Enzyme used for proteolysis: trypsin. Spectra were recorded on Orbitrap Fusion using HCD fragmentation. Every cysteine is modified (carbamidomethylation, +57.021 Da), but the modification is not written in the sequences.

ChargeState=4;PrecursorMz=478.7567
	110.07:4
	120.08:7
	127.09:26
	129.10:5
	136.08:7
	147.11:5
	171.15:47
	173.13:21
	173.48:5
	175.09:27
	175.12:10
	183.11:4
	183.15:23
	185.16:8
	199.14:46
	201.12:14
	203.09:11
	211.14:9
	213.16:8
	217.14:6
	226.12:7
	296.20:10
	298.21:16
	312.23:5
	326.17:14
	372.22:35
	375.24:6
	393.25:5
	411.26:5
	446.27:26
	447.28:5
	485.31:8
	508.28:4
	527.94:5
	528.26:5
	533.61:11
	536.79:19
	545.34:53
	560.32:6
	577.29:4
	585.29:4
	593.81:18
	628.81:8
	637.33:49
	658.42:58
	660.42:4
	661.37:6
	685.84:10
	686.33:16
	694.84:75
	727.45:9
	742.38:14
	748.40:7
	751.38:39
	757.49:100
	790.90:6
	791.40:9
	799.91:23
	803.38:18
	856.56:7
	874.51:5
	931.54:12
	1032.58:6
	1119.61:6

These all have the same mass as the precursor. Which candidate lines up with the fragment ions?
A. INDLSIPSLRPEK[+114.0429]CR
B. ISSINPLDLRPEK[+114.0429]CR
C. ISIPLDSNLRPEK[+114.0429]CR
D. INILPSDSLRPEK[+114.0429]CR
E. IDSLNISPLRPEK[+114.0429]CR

ISIPLDSNLRPEK[+114.0429]CR, option C.

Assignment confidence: confident
What each peak is: 694.84 y10(2+), 637.33 y9(2+), 751.38 y11(2+), 799.91 y12(2+), 173.13 a2, 536.79 y7(2+), 593.81 y8(2+), 803.38 y5, 686.33 y10-17(2+), 201.12 b2, 742.38 y11-18(2+), 326.17 PLD internal, 533.61 y12(3+), 175.12 y1, 685.84 y10-18(2+), 296.20 b3-18, 791.40 y12-17(2+), 628.81 y9-17(2+), 790.90 y12-18(2+), 393.25 b4-18, 411.26 b4, 577.29 y3, 183.11 b2-18, 585.29 y8-17(2+)